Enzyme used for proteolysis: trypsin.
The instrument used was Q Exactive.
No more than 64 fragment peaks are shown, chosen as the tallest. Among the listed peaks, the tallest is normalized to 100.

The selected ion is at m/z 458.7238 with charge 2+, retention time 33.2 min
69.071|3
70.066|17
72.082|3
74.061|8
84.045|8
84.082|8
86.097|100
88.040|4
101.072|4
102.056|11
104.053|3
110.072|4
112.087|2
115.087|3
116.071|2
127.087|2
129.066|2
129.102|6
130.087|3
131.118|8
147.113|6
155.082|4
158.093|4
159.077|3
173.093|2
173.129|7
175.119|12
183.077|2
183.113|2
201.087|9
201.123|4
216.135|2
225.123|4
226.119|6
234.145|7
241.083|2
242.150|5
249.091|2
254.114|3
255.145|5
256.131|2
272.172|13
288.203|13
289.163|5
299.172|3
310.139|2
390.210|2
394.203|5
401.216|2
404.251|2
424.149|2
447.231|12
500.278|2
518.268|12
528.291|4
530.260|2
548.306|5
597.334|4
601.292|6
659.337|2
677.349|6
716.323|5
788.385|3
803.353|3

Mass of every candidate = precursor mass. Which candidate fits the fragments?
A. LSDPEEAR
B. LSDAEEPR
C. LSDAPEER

LSDAEEPR, choice B. Ion types: b and y; matched: 5 for A, 8 for B and 6 for C.

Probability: 99%
Peak annotations: imm(P) at 70.07 | imm(E-H2O) at 84.05 | imm(L/I) at 86.10 | imm(D) at 88.04 | imm(E) at 102.06 | imm(R-NH3) at 112.09 | y1-NH3 at 158.09 | int(AE-CO) at 173.09 | a2 at 173.13 | y1 at 175.12 | int(AE-H2O) at 183.08 | b2-H2O at 183.11 | int(AE) at 201.09 | b2 at 201.12 | y2-NH3 at 255.15 | y2 at 272.17 | y3 at 401.22 | y4 at 530.26 | y5 at 601.29 | y6 at 716.32 | y7 at 803.35